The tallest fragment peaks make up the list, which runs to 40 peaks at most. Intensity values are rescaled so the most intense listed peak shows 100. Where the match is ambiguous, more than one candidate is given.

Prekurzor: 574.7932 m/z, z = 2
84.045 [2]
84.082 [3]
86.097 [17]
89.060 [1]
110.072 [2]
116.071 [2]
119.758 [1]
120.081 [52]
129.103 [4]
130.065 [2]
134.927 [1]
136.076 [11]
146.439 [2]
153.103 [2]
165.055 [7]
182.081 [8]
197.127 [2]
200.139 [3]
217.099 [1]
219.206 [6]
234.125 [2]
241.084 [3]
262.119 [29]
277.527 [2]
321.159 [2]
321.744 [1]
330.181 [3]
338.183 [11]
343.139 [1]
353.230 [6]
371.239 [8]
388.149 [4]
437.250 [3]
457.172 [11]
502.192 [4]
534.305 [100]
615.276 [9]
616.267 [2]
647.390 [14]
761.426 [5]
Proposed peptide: [-17.0265]-QEFNLPVRY, probability 99%
Mods: cyclisation to pyroglutamate on the N-terminus; Molecular formula: C54H77N13O15; Share of listed intensity explained: 81%; Bond coverage: 7 of 8; From protein: Mannose-1-phosphate guanylyltransferase regulatory subunit alpha (GMPPA, Q96IJ6); Location: 74-82; Stretches of unproven order: Q1-E2
Annotation:
a(1)	84.045
imm. L/I	86.097
imm. F	120.081
imm. Y	136.076
y(1)	182.081
int. PV	197.127
int. FN-CO	234.125
b(2)	241.084
int. FN	262.119
y(2)-NH3	321.159
y(2)	338.183
int. PVR	353.230
b(3)	388.149
y(3)	437.250
b(4)	502.192
y(4)	534.305
b(5)	615.276
y(5)	647.390
y(6)	761.426

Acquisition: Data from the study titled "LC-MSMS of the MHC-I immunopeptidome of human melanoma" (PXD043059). This one is from Homo sapiens. Sample details: extract: MHC class I immunoprecipitated peptides. The peptides were analyzed without enzymatic digestion. What were the spectra measured on? orbitrap.